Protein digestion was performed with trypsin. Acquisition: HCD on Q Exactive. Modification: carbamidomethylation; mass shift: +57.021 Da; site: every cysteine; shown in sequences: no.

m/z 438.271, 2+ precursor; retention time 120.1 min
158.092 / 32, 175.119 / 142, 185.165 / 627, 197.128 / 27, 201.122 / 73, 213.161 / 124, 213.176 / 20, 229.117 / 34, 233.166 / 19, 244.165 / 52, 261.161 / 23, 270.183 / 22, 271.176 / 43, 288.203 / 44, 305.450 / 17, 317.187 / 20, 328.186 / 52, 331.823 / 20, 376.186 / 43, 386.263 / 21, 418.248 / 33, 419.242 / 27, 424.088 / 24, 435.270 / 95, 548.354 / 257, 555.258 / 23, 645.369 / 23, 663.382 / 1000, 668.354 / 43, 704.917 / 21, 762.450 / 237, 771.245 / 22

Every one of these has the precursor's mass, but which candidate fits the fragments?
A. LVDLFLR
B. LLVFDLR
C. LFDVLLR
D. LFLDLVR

LVDLFLR, choice A.

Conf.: 99%
Peak annotations: y1 at 175.119 | y2 at 288.203 | y3 at 435.270 | y4 at 548.354 | y5 at 663.382 | y6 at 762.450 | b2 at 213.161 | b3 at 328.186 | y1-NH3 at 158.092 | y2-NH3 at 271.176 | y3-NH3 at 418.248 | y5-H2O at 645.369 | a2 at 185.165 | internal DL-CO at 201.122 | internal DL at 229.117 | internal LF-CO at 233.166 | internal LF at 261.161 | internal DLF at 376.186